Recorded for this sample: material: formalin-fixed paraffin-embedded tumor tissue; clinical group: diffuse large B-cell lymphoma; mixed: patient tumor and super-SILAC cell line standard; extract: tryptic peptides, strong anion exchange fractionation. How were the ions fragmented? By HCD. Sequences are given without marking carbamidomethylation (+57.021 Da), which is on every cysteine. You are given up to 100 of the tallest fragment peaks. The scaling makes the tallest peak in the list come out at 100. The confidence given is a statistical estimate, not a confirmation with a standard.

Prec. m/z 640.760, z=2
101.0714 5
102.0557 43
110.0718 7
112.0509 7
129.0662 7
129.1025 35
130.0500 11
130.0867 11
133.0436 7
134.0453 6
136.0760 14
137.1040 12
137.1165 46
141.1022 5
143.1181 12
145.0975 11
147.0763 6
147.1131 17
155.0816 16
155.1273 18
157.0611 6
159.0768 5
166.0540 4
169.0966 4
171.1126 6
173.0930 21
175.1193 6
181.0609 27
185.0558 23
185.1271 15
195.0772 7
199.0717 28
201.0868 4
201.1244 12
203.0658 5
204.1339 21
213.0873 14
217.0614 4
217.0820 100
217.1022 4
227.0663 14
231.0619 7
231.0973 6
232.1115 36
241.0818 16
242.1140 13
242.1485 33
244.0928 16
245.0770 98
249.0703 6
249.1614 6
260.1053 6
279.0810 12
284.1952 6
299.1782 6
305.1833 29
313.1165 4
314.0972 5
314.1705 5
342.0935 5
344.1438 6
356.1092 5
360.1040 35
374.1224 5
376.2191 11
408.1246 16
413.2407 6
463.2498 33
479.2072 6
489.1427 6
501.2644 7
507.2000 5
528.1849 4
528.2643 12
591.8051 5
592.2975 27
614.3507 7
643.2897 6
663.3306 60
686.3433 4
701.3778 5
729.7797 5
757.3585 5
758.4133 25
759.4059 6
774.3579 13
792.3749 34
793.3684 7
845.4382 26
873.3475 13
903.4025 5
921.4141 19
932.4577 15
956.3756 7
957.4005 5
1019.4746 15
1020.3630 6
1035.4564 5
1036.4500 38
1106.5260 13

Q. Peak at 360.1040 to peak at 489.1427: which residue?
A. Difference 129.0387, in line with glutamate (E) (residue mass 129.0426).

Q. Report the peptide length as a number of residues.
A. Number of residues: 12.

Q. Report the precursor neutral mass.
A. From (m/z − 1.00728) × 2 we get 1279.505 Da.

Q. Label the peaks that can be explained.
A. imm. E at 102.0557 | y1-H2O+ at 129.1025 | y1-NH3+ at 130.0867 | y1+ at 147.1131 | y2+ at 204.1339 | a2+ at 217.0820 | b2-H2O+ at 227.0663 | b2+ at 245.0770 | y3+ at 305.1833 | b3-H2O+ at 342.0935 | internal EDE-H2O at 356.1092 | b3+ at 360.1040 | internal EDE at 374.1224 | y4+ at 376.2191 | y5+ at 463.2498 | b4+ at 489.1427 | y6+ at 592.2975 | y7+ at 663.3306 | y8-H2O+ at 774.3579 | y8+ at 792.3749 | y9-H2O+ at 903.4025 | y9+ at 921.4141 | y10+ at 1036.4500

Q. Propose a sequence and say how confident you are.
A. DEDEEAESATGK (99%)

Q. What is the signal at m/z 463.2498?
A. At m/z 463.2498 the ion is y5+, which denotes the last 5 residues (SATGK), charge 1+.